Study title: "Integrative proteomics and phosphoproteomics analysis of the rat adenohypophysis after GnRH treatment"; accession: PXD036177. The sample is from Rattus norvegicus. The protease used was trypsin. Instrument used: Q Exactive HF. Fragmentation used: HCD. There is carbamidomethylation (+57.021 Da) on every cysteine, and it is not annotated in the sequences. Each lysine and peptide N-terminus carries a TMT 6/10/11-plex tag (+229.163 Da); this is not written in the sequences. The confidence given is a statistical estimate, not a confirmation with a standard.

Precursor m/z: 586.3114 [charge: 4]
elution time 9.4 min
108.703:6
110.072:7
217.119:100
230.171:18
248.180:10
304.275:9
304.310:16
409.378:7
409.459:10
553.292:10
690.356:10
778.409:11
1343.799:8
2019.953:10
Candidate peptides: {"GHEHPHCDKHLCK": "90%"}
Modified residues: only the fixed ones; Elemental formula: C92[13C]12H163N28[15N]3O26S2; Bond coverage: 3 of 12; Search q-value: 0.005; Precursor neutral mass: 2341.216 Da
Peak labels: 110.072: immonium H | 230.171: intact tag | 553.292: b3 | 690.356: b4 | 778.409: y8(2+)